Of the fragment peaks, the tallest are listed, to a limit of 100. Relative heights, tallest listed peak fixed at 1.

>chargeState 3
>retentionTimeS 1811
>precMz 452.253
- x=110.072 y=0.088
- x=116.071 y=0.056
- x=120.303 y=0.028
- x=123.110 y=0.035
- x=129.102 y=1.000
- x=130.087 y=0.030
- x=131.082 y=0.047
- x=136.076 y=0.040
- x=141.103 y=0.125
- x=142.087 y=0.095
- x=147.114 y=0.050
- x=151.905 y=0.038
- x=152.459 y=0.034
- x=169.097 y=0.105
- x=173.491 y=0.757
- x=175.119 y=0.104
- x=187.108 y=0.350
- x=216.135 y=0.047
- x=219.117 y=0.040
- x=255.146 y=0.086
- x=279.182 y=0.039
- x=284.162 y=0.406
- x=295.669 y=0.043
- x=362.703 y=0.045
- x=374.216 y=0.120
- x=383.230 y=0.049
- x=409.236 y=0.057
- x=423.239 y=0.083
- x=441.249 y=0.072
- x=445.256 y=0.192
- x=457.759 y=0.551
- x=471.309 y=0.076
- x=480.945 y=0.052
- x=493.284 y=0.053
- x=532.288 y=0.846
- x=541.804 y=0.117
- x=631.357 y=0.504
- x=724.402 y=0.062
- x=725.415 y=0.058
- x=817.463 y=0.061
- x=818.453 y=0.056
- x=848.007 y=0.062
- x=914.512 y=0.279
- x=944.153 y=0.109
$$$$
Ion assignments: 141.103 (internal PA-CO), 169.097 (internal PA), 175.119 (y1), 187.108 (internal VS), 216.135 (internal SK), 255.146 (b3-H2O), 284.162 (internal PK[Carboxymethyl]), 362.703 (b7²⁺), 374.216 (y3), 383.230 (internal PK[Carboxymethyl]V), 409.236 (y7²⁺), 423.239 (b5-H2O), 441.249 (b5), 445.256 (y4), 457.759 (y8²⁺), 493.284 (y9²⁺), 532.288 (y5), 541.804 (y10²⁺), 631.357 (y6), 724.402 (b7), 817.463 (y7), 914.512 (y8)
Call: GSKPAPK[Carboxymethyl]VSAAQR
ID confidence: 75%
Also possible: something else, 25%
Precursor neutral mass: 1353.737 Da

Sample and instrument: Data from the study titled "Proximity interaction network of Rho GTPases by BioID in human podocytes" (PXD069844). Sample source (organism): Homo sapiens. Conditions of this sample: material: immortalized podocytes, streptavidin pulldown; treatment: BioID bait Rac1; genotype: wild type. The peptides come from proteins digested with trypsin. MS instrument: Orbitrap Fusion.